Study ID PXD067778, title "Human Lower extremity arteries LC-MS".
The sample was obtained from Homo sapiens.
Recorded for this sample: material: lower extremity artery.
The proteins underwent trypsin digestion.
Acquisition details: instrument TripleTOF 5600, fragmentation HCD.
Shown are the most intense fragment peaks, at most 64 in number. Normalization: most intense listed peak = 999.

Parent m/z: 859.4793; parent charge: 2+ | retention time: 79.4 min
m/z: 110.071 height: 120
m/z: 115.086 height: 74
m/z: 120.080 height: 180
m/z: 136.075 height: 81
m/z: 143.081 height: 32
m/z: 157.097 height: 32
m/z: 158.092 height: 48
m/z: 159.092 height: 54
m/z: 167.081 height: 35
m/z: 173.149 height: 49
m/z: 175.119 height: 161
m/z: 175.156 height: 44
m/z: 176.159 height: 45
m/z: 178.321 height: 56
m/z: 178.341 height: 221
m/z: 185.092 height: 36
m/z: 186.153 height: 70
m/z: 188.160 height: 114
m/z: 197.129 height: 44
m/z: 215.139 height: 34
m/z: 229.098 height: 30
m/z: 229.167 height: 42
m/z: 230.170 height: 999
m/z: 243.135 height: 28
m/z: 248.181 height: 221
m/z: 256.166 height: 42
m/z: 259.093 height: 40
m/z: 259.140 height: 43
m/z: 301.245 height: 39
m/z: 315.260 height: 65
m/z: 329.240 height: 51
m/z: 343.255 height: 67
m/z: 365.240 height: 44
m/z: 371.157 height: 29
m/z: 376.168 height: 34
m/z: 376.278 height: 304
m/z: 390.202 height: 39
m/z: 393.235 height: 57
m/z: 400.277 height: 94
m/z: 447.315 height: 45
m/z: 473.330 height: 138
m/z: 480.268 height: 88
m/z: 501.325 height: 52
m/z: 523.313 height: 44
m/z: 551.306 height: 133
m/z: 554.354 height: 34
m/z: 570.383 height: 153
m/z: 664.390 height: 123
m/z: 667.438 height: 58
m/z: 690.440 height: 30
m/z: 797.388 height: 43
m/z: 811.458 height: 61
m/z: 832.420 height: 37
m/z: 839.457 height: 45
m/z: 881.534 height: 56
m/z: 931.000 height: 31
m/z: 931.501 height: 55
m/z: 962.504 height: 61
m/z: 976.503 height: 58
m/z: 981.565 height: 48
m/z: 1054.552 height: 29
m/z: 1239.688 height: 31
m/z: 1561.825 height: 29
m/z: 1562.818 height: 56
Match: [TMT6plex]-YSALFLGVAYGATR
Estimated confidence: firm, 99%
Modifications: a TMT 6/10/11-plex tag on the N-terminus; Molecular formula: C78[13C]4H125N18[15N]O21; Error: +2.2 ppm; Cleavages seen: 7 of 13; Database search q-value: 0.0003; Neutral mass: 1716.944 Da
Peak annotations: imm(F) at 120.080; imm(Y) at 136.075; y1-NH3 at 158.092; y1 at 175.119; cleaved tag at 230.170; y2-NH3 at 259.140; a1 at 365.240; b1 at 393.235; b2 at 480.268; a3 at 523.313; b3 at 551.306; b4 at 664.390; b5 at 811.458; b7 at 981.565